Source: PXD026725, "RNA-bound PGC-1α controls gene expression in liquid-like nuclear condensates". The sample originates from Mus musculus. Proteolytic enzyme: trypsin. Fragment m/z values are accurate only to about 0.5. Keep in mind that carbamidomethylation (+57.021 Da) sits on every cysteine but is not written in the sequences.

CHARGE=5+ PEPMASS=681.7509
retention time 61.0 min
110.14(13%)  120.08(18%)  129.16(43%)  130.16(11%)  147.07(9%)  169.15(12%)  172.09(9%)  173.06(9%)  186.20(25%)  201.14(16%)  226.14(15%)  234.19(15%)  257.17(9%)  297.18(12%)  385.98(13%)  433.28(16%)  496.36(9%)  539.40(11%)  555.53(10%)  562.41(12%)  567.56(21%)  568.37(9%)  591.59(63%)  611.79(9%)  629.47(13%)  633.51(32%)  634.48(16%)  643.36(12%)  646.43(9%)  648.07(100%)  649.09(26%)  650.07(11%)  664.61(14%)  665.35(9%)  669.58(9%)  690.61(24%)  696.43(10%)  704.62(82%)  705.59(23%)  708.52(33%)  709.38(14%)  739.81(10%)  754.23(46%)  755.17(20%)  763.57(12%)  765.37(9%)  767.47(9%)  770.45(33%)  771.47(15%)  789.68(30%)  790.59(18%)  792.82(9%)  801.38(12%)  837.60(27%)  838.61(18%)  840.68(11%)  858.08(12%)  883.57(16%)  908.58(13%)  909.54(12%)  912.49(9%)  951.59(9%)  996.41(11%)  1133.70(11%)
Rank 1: GKAEAADLRPGDIIVAINGQSAENMLHAEAQSK
Match confidence: high
Modifications: none
Formula: C143H238N44O50S
Monoisotopic mass: 3403.7154 Da
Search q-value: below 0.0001
Source protein: PDZ and LIM domain protein 2 (Pdlim2, Q8R1G6)
Position in protein: 36-68
Protein's organism: Mus musculus
Measured neutral mass: 3403.718 Da
Peaks accounted for:
110.14(13%)(immonium H)  120.08(18%)(?)  129.16(43%)(y1-18 or b3^2+)  130.16(11%)(?)  147.07(9%)(y1)  169.15(12%)(b2-17)  172.09(9%)(?)  173.06(9%)(?)  186.20(25%)(b2)  201.14(16%)(?)  226.14(15%)(?)  234.19(15%)(y2)  257.17(9%)(b3)  297.18(12%)(?)  385.98(13%)(y7^2+)  433.28(16%)(y4)  496.36(9%)(?)  539.40(11%)(?)  555.53(10%)(?)  562.41(12%)(y5)  567.56(21%)(?)  568.37(9%)(?)  591.59(63%)(b12^2+)  611.79(9%)(?)  629.47(13%)(y11^2+)  633.51(32%)(y6)  634.48(16%)(y6 isotope)  643.36(12%)(b7)  646.43(9%)(?)  648.07(100%)(b13^2+)  649.09(26%)(?)  650.07(11%)(?)  664.61(14%)(?)  665.35(9%)(?)  669.58(9%)(?)  690.61(24%)(?)  696.43(10%)(?)  704.62(82%)(b14^2+ or y20^3+)  705.59(23%)(?)  708.52(33%)(y13^2+)  709.38(14%)(?)  739.81(10%)(?)  754.23(46%)(b15^2+)  755.17(20%)(?)  763.57(12%)(?)  765.37(9%)(?)  767.47(9%)(?)  770.45(33%)(y7)  771.47(15%)(y7 isotope)  789.68(30%)(b16^2+)  790.59(18%)(?)  792.82(9%)(?)  801.38(12%)(?)  837.60(27%)(?)  838.61(18%)(?)  840.68(11%)(?)  858.08(12%)(y16^2+)  883.57(16%)(y8)  908.58(13%)(?)  909.54(12%)(?)  912.49(9%)(b9)  951.59(9%)(?)  996.41(11%)(?)  1133.70(11%)(?)